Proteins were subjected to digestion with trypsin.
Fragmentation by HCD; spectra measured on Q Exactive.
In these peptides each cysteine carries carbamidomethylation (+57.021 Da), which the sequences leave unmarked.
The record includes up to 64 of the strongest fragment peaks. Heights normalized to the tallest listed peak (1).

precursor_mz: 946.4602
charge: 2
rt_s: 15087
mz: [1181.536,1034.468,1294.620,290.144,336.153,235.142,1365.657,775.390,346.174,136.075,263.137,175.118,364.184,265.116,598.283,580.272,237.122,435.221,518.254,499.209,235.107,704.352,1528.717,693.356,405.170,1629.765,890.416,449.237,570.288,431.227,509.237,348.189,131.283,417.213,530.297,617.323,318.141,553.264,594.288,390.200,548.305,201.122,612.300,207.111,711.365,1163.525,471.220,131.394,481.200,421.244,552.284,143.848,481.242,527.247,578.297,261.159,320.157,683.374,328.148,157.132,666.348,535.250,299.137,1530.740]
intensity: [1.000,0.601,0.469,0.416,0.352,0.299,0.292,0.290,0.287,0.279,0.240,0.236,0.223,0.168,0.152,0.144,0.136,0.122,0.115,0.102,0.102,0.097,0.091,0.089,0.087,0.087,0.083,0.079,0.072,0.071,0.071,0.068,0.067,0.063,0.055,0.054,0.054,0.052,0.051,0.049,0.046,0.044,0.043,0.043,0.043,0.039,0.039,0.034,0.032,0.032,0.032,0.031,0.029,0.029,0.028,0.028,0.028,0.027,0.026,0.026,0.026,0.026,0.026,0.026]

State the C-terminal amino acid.
Arginine, symbol R.

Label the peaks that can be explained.
mz,ion
175.118,y1 +R
290.144,y2 +D
405.170,y3 +D
518.254,y4 +L
617.323,y5 +V
704.352,y6 +S
775.390,y7 +A
890.416,y8 +D
1034.468,y10 +SG
1181.536,y11 +F
1294.620,y12 +I
1365.657,y13 +A
1528.717,y14 +Y
1629.765,y15 +T
263.137,b2 +YV
364.184,b3 +T
527.247,b4 +Y
598.283,b5 +A
711.365,b6 +I
1163.525,y11-H2O
346.174,b3-H2O
509.237,b4-H2O
580.272,b5-H2O
693.356,b6-H2O
235.142,a2
570.288,a5
683.374,a6
201.122,internal VT
207.111,internal YA-CO
235.107,internal YA
237.122,internal TY-CO
261.159,internal IF
265.116,internal TY
318.141,internal TYA-H2O
336.153,internal TYA
348.189,internal YAI
435.221,internal VTYA
449.237,internal TYAI
136.075,imm Y

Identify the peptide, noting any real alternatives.
1) YVTYAIFSGDASVLDDR (prob. 99%)

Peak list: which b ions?
b2, b3, b4, b5 and b6.

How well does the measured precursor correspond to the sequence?
Compared with the calculated m/z (946.4573), the error amounts to +3.1 ppm.

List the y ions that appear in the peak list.
y1, y2, y3, y4, y5, y6, y7, y8, y10, y11, y12, y13, y14 and y15.